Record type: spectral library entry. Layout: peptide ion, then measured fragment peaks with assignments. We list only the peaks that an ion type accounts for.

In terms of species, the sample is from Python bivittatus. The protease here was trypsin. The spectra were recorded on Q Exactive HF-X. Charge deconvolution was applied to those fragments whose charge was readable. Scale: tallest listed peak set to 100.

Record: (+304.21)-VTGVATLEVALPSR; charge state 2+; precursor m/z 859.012
175.119	42.8 <y1>
262.151	10.7 <y2>
305.214	63.0 <tag ion>
342.177	33.1 <y3-NH3>
359.204	29.1 <y3>
376.288	37.9 <a1>
404.283	100.0 <b1>
472.289	11.7 <y4>
505.330	22.8 <b2>
543.325	13.0 <y5>
562.353	18.5 <b3>
633.427	7.7 <a4>
642.394	40.7 <y6>
661.420	30.2 <b4>
732.454	15.7 <b5>
771.433	9.3 <y7>
833.504	14.1 <b6>
1075.634	38.6 <b8>
1174.698	16.0 <b9>
ID confidence: 99%

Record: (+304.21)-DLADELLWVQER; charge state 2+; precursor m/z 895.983
158.093	1.5 <y1-NH3>
159.092	7.2 <imm. W>
175.119	11.0 <y1>
287.136	1.4 <y2-NH3>
304.162	1.6 <y2>
305.214	1.5 <tag ion>
415.194	1.9 <y3-NH3>
420.242	13.9 <b1>
432.221	2.6 <y3>
531.289	2.9 <y4>
533.326	3.5 <b2>
604.363	3.4 <b3>
700.342	1.1 <y5-NH3>
717.369	4.6 <y5>
719.391	9.0 <b4>
830.453	3.1 <y6>
848.433	9.2 <b5>
933.522	1.3 <a6>
943.537	7.8 <y7>
961.517	12.6 <b6>
1054.569	1.1 <y8-H2O>
1074.602	14.9 <b7>
1187.608	5.5 <y9>
1258.643	6.6 <y10>
1260.682	3.3 <b8>
1359.750	1.4 <b9>
1371.729	23.7 <y11>
1790.962	100.0 <parent>
ID confidence: 99%

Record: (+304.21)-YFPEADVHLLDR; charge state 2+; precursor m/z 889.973
110.072	19.4 <imm. H>
136.076	4.0 <imm. Y>
175.119	32.8 <y1>
237.134	2.4 <internal-VH>
251.150	2.4 <internal-HL>
290.146	2.0 <y2>
305.214	12.0 <tag ion>
350.219	3.3 <internal-VHL>
403.230	2.5 <y3>
413.166	2.6 <internal-PEAD>
440.283	13.6 <a1>
468.278	41.4 <b1>
516.313	4.1 <y4>
587.351	8.4 <a2>
615.346	24.4 <b2>
649.294	2.9 <internal-PEADVH>
653.372	6.2 <y5>
735.415	1.9 <y6-NH3>
752.441	54.7 <y6>
841.439	3.8 <b4>
867.470	3.4 <y7>
938.505	11.5 <y8>
1027.505	20.9 <b6>
1067.547	2.3 <y9>
1126.574	11.6 <b7>
1164.600	38.7 <y10>
1263.632	14.7 <b8>
1311.669	25.8 <y11>
1376.715	4.7 <b9>
1778.938	100.0 <parent>
ID confidence: 99%

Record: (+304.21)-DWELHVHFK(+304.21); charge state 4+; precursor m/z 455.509
110.072	100.0 <imm. H>
120.081	61.2 <imm. F>
159.092	48.2 <imm. W>
209.140	17.5 <internal-HV-CO>
223.155	2.7 <internal-LH-CO>
237.134	19.6 <internal-HV>
251.150	21.4 <internal-LH>
257.140	3.6 <internal-HF-CO>
285.134	4.6 <internal-HF>
305.214	21.3 <tag ion>
350.218	12.4 <internal-LHV>
362.182	7.0 <internal-ELH-H2O>
380.192	9.7 <internal-ELH>
420.241	72.2 <b1>
451.320	70.1 <y1>
578.326	30.3 <a2>
588.310	3.2 <b2-H2O>
598.388	69.8 <y2>
606.322	23.2 <b2>
707.368	4.5 <a3>
735.364	34.9 <b3>
735.446	62.5 <y3>
834.515	15.8 <y4>
848.447	27.2 <b4>
957.511	11.0 <a5>
971.574	15.7 <y5>
985.505	28.2 <b5>
1084.573	9.3 <b6>
1084.658	8.3 <y6>
1193.636	4.8 <a7>
1195.692	4.3 <y7-H2O>
1213.702	3.8 <y7>
1221.631	2.9 <b7>
ID confidence: 99%

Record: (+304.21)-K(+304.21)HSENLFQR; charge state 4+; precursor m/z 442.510
110.072	100.0 <imm. H>
112.087	7.7 <imm. R-NH3>
120.081	30.5 <imm. F>
158.093	8.1 <y1-NH3>
175.119	50.0 <y1>
276.134	7.0 <internal-FQ>
286.151	11.8 <y2-NH3>
303.178	17.9 <y2>
305.215	38.2 <tag ion>
433.220	7.3 <y3-NH3>
450.247	51.3 <y3>
563.331	25.5 <y4>
677.374	42.9 <y5>
709.522	19.0 <a1>
737.517	82.5 <b1>
789.393	7.3 <y6-NH3>
806.416	16.4 <y6>
846.581	73.3 <a2>
874.576	76.2 <b2>
876.423	6.5 <y7-NH3>
893.449	22.3 <y7>
933.613	14.6 <a3>
943.597	24.6 <b3-H2O>
961.608	16.1 <b3>
1030.508	9.8 <y8>
1072.640	8.5 <b4-H2O>
1090.651	20.7 <b4>
1187.674	6.8 <b5-NH3>
1204.694	35.6 <b5>
1767.022	8.2 <parent>
ID confidence: 99%